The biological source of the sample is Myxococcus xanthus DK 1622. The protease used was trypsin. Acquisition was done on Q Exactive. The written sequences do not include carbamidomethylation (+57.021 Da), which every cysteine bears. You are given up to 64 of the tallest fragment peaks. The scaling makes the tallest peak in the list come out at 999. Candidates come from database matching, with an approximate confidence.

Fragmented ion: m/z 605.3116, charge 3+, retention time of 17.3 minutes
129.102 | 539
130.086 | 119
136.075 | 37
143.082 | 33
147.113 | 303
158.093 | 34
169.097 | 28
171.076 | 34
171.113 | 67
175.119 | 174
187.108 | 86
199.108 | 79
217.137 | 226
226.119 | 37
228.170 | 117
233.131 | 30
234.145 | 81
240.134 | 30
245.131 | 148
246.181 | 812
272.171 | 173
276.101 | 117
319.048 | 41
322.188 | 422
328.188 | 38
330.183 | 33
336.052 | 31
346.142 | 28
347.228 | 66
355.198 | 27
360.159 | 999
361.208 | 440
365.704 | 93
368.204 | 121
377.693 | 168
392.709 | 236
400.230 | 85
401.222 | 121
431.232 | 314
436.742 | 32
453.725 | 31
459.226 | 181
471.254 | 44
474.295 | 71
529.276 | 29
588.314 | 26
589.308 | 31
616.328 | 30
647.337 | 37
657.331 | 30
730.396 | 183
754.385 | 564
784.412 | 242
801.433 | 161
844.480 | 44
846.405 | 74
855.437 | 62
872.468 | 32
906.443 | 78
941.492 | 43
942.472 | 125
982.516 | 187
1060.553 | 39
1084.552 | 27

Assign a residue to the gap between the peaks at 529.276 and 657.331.
The match is glutamine (Q): gap 128.055, residue mass 128.059.

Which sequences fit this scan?
NPRPPPAAASTPQEQPR, fairly confident, 90%

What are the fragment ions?
754.385 → y_6+
784.412 → b_8-NH3+
392.709 → b_8-NH3++
730.396 → b_7+
175.119 → y_1+
272.171 → y_2+
377.693 → y_6++
801.433 → b_8+
942.472 → y_8+
368.204 → b_3+
401.222 → b_8++
365.704 → b_7++
400.230 → y_3+
855.437 → y_7+
471.254 → b_10-H2O++
844.480 → a_9+
941.492 → b_10-H2O+
1060.553 → b_11+
158.093 → y_1-NH3+
330.183 → b_6++
872.468 → b_9+
436.742 → b_9++
657.331 → y_5+
233.131 → b_4++
240.134 → PAA internal
529.276 → y_4+
1084.552 → y_10+

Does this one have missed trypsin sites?
Zero missed sites.

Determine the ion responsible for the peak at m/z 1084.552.
Ion: y_10+. m/z: 1084.552. Corresponds to the last 10 residues (AASTPQEQPR), charge 1+.

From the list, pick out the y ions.
y1, y2, y3, y4, y5, y6, y7, y8 and y10.